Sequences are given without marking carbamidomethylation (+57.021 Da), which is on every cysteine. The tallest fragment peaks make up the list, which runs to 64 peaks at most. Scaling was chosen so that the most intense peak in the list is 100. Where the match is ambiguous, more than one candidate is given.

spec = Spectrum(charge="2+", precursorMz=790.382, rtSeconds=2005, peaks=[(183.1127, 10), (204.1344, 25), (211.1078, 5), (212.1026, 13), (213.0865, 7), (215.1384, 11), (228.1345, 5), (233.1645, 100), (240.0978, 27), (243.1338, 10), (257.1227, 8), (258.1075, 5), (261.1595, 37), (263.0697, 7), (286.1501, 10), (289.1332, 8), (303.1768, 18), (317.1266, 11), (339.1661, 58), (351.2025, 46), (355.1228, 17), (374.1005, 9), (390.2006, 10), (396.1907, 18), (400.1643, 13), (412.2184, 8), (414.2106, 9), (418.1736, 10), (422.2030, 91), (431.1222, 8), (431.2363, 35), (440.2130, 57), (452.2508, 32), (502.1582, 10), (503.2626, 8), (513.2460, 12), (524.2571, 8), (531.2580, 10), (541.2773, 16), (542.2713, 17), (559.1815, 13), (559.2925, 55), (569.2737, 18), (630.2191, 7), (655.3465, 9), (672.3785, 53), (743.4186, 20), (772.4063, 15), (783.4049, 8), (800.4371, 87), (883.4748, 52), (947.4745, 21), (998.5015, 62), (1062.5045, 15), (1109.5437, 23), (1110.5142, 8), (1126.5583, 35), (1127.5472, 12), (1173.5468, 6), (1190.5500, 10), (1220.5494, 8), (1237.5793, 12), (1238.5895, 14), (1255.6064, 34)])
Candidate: FLEQDM[Oxidation]GALQQQR (very strong, 99%)
Calculated monoisotopic mass: 1578.7460 Da | Share of listed intensity explained: 50% | Backbone bonds with an ion: 10 of 12 | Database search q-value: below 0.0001 | Protein's organism: Leishmania mexicana | Observed mass: 1578.749 Da | Order not shown by the fragments: F1-L2, Q12-R13
Fragment assignments:
a2	233.1645
b2	261.1595
y2-NH3	286.1501
y2	303.1768
b3	390.2006
y3-NH3	414.2106
y3	431.2363
y4-NH3	542.2713
y4	559.2925
y5-NH3	655.3465
y5	672.3785
y6	743.4186
y7-NH3	783.4049
y7	800.4371
y8-CH4SO	883.4748
y8	947.4745
y9-CH4SO	998.5015
y9	1062.5045
y10-CH4SO	1126.5583
y10-NH3	1173.5468
y10	1190.5500
y11-CH4SO	1255.6064

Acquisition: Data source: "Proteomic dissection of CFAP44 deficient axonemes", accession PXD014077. The biological source of the sample is Leishmania mexicana MHOM/GT/2001/U1103. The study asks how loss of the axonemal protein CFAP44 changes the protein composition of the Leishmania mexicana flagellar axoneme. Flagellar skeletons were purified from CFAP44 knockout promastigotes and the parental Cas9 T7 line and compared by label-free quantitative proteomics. Sample conditions: strain: MHOM/GT/2001/U1103 Cas9 T7; material: flagellar skeletons (axonemes) of promastigotes; genotype: parental (Cas9 T7); extract: detergent- and salt-insoluble flagellar skeleton fraction. The enzyme used for digestion was trypsin. The spectra come from Q Exactive, and fragmentation was by HCD.